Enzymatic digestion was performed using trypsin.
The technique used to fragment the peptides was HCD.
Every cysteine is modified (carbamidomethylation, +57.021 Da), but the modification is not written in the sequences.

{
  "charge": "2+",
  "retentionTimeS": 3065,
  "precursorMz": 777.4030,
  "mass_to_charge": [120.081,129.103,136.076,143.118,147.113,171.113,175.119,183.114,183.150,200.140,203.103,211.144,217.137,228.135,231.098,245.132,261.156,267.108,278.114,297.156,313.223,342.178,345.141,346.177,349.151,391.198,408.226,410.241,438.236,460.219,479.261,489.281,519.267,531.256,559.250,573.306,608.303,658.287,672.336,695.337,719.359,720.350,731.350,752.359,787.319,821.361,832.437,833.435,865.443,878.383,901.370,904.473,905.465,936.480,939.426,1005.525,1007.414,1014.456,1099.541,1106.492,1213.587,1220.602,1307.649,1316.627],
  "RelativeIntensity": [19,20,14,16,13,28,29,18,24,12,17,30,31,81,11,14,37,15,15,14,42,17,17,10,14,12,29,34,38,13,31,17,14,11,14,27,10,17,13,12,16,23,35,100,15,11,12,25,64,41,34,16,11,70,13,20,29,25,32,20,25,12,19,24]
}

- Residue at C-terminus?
  Lysine (K)

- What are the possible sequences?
  LGGLNYAIGSEAFNK
Confidence: confident

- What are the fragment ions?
  - y7, 752.359
- b3, 228.135
- y9, 936.480
- y8, 865.443
- b5-17, 438.236
- y2, 261.156
- y10, 1099.541
- y4, 479.261
- y3, 408.226
- b2, 171.113
- y11, 1213.587
- y1-18, 129.103
- imm F, 120.081
- GGLN internal, 342.178
- GSEA internal, 345.141
- a2, 143.118
- NY internal, 278.114
- imm Y, 136.076
- NYA internal, 349.151
- b7-17, 672.336
- y1, 147.113
- y3-17, 391.198
- a3, 200.140
- y6, 695.337
- y5, 608.303

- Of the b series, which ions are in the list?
  b2 and b3.

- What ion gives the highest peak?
  m/z 752.359 is labelled y7, which refers to the last 7 residues (GSEAFNK), charge 1+.

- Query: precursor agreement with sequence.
  The deviation from the calculated m/z of 777.4016 is +1.9 ppm.

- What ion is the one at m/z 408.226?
  m/z 408.226 = y3; the last 3 residues (FNK), charge 1+.